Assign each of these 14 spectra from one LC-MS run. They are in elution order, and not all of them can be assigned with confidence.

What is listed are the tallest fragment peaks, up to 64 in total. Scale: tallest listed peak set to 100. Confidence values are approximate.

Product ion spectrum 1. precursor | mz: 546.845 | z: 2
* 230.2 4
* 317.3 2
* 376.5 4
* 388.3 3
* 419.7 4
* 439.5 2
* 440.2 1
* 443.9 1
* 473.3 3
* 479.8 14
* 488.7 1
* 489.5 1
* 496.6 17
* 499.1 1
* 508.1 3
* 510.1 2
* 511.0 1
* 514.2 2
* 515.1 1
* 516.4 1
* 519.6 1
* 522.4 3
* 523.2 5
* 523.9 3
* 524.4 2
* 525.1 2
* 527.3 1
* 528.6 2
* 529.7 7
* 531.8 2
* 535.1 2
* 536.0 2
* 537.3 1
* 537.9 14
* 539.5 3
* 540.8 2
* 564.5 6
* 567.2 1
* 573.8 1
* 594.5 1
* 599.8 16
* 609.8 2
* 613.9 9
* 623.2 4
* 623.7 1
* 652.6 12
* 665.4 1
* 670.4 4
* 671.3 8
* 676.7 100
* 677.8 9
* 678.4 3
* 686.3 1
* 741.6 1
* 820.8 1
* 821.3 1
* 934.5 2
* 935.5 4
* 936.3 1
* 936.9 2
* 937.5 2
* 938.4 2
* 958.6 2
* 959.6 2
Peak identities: none made
Suggested sequence: no reliable match

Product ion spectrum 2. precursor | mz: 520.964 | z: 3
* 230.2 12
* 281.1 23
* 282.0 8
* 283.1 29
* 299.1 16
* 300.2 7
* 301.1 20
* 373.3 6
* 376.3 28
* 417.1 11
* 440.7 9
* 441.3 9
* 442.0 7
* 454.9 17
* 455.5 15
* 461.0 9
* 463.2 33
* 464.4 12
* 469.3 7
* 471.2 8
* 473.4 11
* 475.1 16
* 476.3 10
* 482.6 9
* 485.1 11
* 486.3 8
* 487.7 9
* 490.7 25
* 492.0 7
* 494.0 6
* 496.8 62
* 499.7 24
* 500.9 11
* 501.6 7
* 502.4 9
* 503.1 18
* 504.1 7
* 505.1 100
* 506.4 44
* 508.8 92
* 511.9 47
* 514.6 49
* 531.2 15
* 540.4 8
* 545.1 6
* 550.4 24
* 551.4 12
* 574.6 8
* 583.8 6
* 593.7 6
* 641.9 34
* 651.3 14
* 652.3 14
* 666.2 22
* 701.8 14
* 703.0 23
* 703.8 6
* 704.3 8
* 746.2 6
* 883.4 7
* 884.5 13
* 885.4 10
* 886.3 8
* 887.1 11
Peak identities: none made
Suggested sequence: no peptide assigned

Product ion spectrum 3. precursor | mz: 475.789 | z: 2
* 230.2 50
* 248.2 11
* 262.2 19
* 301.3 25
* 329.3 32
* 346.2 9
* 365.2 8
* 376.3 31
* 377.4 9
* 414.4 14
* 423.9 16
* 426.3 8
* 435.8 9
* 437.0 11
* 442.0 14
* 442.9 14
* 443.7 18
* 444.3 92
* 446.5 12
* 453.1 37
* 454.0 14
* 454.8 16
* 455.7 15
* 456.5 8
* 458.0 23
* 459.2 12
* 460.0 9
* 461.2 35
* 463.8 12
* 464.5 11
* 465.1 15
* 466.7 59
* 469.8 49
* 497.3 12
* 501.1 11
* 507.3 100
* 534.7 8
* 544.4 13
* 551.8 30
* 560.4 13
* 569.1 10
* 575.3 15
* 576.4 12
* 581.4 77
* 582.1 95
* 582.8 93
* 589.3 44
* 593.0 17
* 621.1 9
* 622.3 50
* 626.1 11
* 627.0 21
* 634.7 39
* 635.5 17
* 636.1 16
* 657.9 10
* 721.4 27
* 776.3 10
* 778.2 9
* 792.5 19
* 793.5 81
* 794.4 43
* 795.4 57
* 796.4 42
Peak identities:
466.7  precursor-H2O++
622.3  b4
329.3  y3
301.3  b1
414.4  b2
Suggested sequence: [+229.1629]-ALHAGPR
Confidence: very low

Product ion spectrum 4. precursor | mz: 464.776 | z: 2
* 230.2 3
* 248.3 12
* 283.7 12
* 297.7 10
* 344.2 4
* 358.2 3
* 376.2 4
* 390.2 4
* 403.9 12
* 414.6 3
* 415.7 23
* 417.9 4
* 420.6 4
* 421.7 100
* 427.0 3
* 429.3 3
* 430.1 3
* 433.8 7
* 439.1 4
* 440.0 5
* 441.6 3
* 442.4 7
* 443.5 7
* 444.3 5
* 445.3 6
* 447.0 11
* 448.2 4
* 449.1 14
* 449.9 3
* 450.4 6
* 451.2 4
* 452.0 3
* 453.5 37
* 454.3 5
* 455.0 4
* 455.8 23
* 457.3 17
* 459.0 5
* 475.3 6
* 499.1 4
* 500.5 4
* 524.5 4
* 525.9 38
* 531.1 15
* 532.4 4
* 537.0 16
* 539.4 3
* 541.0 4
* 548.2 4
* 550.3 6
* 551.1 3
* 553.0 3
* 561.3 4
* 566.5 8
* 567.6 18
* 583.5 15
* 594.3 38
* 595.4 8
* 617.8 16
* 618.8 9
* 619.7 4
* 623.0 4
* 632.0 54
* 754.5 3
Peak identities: none made
Suggested sequence: unknown

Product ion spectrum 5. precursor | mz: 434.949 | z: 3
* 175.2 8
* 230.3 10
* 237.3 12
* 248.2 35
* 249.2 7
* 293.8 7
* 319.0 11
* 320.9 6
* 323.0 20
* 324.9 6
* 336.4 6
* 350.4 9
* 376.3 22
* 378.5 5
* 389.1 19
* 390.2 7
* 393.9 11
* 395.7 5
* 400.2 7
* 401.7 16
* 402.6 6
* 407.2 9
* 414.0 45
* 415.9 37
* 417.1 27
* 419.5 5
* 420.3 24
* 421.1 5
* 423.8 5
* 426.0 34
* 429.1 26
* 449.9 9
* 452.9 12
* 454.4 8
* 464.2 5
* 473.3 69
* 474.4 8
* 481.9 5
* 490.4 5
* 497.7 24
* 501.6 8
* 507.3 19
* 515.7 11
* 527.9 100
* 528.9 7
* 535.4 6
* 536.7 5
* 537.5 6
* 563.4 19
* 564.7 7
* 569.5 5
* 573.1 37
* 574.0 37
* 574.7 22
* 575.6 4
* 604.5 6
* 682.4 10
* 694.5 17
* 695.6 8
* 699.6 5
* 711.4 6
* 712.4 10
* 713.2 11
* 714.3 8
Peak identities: none made
Suggested sequence: none found

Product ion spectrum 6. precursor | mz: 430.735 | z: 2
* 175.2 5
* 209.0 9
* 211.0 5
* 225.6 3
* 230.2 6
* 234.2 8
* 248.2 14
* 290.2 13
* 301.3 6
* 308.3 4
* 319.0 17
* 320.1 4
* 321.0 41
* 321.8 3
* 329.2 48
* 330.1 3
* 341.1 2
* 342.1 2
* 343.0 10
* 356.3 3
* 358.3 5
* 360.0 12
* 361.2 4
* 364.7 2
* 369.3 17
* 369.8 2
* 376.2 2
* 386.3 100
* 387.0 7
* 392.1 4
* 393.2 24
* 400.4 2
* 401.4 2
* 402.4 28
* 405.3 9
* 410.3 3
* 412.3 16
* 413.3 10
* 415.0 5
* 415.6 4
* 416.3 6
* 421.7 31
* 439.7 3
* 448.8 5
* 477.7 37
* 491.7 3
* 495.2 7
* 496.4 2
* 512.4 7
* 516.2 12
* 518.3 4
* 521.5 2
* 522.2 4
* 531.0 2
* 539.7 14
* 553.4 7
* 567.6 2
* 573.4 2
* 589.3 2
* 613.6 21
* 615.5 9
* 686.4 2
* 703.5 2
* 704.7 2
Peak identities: none made
Suggested sequence: not identified

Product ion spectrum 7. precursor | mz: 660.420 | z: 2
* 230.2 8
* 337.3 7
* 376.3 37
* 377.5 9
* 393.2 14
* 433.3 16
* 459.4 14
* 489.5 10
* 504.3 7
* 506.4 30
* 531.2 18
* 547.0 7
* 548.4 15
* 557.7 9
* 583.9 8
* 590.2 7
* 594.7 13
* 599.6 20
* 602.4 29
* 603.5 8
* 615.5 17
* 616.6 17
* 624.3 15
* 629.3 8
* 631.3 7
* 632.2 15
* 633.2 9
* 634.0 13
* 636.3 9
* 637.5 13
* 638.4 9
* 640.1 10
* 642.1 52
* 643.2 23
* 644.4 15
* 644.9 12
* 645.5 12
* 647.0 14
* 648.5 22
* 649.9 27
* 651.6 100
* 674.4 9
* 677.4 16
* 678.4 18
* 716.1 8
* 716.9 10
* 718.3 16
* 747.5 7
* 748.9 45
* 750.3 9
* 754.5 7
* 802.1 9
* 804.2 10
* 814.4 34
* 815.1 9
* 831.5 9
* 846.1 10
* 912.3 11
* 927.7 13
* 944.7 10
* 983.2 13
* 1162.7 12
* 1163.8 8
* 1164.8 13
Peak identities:
651.6  precursor-H2O++
376.3  y1
814.4  y5
506.4  b2
602.4  y3
718.3  b4
393.2  b1
927.7  y6
489.5  y2
944.7  b6
831.5  b5
377.5  y1 M+1
Suggested sequence: [+229.1629]-YLPDIIK[+229.1629]
Confidence: high
Intensity explained: 31%

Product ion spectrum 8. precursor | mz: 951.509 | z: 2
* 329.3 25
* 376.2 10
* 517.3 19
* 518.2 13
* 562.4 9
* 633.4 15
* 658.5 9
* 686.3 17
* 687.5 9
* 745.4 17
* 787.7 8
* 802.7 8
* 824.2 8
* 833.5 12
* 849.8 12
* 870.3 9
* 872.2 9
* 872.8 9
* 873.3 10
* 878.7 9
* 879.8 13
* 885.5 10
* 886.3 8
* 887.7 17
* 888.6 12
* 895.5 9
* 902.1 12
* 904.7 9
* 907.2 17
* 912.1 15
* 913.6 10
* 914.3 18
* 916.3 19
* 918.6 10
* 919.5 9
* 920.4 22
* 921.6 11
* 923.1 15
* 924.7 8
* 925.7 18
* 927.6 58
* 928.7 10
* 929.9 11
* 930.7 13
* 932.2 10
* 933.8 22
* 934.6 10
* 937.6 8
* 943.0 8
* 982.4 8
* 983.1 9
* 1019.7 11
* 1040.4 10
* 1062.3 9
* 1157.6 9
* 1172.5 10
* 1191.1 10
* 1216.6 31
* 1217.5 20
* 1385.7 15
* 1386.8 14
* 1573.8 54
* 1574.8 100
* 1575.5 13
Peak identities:
1573.8  y14
1216.6  y11
329.3  b1
1217.5  y11 M+1
517.3  y4
745.4  y6
686.3  b4
1385.7  b11
1386.8  b11 M+1
687.5  b4 M+1
1157.6  b9
658.5  a4
937.6  b7-H2O
787.7  y14++
Suggested sequence: [+229.1629]-VPFLPGDSDLDQLTR
Confidence: very low

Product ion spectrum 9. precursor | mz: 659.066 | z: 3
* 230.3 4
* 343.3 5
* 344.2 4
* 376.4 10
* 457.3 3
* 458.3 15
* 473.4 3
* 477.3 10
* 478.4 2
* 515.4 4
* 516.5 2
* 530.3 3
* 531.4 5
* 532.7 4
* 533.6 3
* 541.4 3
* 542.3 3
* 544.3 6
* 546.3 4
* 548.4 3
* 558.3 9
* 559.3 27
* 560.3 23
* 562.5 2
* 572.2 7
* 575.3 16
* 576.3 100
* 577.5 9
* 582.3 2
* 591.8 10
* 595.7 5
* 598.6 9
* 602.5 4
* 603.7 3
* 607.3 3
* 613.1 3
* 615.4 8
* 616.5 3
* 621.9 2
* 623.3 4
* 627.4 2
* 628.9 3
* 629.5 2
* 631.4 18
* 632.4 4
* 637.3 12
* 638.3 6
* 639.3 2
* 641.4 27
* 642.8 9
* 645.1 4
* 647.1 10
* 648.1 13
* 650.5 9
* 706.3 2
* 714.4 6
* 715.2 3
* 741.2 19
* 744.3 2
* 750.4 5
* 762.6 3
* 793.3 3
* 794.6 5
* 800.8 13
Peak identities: none made
Suggested sequence: unassigned

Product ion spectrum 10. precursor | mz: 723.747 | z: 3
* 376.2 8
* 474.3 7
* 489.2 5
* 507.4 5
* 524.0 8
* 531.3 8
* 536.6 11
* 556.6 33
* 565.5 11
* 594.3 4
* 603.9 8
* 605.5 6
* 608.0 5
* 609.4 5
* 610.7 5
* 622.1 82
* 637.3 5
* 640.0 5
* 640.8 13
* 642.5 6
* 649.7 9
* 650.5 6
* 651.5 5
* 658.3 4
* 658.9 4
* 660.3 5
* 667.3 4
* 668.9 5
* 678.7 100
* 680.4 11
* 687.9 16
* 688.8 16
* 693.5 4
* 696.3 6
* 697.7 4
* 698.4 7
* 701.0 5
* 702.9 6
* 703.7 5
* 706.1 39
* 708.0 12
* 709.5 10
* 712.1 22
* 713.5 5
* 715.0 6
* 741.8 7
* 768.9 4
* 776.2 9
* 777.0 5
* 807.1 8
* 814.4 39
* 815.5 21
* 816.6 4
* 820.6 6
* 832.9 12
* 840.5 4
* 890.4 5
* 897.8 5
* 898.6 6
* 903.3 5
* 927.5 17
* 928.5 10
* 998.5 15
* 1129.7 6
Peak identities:
678.7  b11++
622.1  b10++
814.4  y7
556.6  b9-H2O++
815.5  y7 M+1
927.5  y8
998.5  b17++
565.5  b9++
928.5  y8 M+1
709.5  y6-H2O
531.3  y4
1129.7  b9
642.5  b4
840.5  b6-H2O
Suggested sequence: [+229.1629]-EALVDTLTGILSPVQEVR
Confidence: moderate

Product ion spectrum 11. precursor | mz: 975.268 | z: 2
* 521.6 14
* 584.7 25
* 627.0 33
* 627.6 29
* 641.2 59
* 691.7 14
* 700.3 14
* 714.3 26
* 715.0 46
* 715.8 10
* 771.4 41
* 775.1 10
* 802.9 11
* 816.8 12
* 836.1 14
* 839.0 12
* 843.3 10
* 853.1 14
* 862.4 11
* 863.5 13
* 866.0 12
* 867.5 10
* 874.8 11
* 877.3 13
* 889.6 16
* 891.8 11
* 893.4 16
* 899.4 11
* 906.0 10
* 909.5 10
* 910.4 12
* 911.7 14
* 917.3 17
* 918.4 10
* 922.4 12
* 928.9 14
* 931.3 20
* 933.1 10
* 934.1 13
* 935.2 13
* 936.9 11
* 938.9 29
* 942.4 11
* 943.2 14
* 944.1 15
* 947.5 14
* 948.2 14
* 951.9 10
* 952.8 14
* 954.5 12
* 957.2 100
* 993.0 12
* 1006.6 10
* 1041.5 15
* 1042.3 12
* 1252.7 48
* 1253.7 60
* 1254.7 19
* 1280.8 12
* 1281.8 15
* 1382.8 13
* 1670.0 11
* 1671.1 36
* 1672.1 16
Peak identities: none made
Suggested sequence: unknown

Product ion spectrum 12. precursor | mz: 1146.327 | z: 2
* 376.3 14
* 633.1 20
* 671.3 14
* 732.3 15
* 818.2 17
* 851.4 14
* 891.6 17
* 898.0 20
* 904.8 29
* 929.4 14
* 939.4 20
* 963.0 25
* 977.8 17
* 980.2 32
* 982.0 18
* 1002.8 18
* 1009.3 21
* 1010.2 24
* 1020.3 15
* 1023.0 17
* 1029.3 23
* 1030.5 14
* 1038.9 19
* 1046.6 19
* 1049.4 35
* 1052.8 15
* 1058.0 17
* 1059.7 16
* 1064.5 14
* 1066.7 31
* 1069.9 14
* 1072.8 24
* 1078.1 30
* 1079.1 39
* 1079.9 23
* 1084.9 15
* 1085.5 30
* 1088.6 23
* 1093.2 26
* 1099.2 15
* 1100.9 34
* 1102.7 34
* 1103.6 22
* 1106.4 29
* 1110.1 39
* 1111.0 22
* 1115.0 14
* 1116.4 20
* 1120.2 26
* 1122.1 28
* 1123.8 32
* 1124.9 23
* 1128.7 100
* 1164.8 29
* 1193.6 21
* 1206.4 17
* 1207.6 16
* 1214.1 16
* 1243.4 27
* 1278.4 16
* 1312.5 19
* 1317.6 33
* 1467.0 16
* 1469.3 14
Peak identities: none made
Suggested sequence: no confident match

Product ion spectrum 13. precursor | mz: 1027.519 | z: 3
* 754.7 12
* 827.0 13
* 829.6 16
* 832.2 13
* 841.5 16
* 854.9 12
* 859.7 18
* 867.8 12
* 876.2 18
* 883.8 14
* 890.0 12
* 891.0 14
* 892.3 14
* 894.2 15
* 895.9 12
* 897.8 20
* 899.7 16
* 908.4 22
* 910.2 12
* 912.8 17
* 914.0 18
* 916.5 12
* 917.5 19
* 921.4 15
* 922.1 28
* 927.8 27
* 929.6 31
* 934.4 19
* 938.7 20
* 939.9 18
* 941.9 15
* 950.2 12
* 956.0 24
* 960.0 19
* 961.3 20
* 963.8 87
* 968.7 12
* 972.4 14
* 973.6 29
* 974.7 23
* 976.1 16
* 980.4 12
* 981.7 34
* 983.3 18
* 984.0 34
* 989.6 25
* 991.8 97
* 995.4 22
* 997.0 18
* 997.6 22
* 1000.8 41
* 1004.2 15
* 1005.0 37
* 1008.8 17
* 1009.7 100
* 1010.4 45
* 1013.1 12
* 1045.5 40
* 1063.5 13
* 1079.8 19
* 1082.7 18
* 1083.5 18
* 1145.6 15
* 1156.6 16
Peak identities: none made
Suggested sequence: unidentified

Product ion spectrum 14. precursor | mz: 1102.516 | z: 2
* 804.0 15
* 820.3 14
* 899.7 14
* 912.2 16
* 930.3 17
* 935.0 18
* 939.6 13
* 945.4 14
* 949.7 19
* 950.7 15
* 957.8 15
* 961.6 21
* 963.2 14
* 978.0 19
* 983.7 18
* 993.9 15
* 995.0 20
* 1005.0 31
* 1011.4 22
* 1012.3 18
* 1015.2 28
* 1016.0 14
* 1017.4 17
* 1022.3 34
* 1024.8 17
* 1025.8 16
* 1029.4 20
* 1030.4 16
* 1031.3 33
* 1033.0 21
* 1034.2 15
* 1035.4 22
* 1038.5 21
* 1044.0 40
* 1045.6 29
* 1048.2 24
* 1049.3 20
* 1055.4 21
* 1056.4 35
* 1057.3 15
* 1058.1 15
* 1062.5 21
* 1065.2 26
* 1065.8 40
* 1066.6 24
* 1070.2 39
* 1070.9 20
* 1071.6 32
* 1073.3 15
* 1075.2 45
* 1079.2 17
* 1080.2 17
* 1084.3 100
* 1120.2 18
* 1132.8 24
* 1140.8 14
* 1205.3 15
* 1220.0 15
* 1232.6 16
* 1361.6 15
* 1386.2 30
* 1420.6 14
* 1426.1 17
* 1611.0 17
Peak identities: none made
Suggested sequence: none found

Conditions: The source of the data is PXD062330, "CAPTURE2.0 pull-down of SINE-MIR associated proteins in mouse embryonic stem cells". This one is from Mus musculus. The study asks which proteins associate with MIR (a SINE transposable element family) in mouse embryonic stem cells. Cell lines expressing biotinylated dCas9 with MIR-targeting sgRNAs were used for CAPTURE2.0 biotin pull-down, and the captured proteins were quantified by TMT-labelled mass spectrometry, with the conditions multiplexed in one run. Recorded for this sample: strain: embryonic stem cells; material: cells; extract: CAPTURE2.0 biotin pull-down (biotinylated dCas9 with MIR-targeting sgRNAs). The proteins had been digested by trypsin. Measured on Orbitrap Eclipse (CID). MS2 resolution: low (0.5 m/z tolerance).